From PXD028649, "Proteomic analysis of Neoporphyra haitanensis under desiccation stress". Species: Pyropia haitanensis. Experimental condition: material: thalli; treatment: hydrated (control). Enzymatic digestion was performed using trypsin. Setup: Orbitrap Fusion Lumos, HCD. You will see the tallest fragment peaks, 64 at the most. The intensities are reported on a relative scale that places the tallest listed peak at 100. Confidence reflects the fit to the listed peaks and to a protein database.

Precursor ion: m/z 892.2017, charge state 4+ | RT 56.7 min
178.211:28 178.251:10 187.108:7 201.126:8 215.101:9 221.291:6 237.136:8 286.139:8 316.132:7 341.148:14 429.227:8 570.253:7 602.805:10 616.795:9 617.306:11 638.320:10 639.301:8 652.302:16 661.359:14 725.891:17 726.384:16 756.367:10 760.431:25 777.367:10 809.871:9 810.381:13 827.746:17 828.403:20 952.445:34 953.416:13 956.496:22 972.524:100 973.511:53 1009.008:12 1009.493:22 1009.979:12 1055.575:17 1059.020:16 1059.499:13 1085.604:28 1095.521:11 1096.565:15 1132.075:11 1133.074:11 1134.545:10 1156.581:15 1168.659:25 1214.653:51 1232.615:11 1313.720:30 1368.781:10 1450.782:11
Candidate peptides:
1) VDGSVGTVGITSHAADELGDIVHVELPDVGASVTAR and a sodium ion in place of a proton (+21.982 Da), position not fixed by the fragments: weak, 40%
Neutral mass: 3564.778 Da
Peaks accounted for: int SV (187.108), int TV (201.126), int VH (237.136), y9-H2O 2+ (429.227), b13 2+ (616.795), y7 (661.359), y14 2+ (725.891), y8 (760.431), b17 2+ (809.871), b25 3+ (827.746), b20 2+ (952.445), y10 (972.524), y11 (1085.604), b12 (1095.521), y21 2+ (1096.565), y22 2+ (1132.075), y12 (1214.653), b13 (1232.615), y13 (1313.720), y14 (1450.782)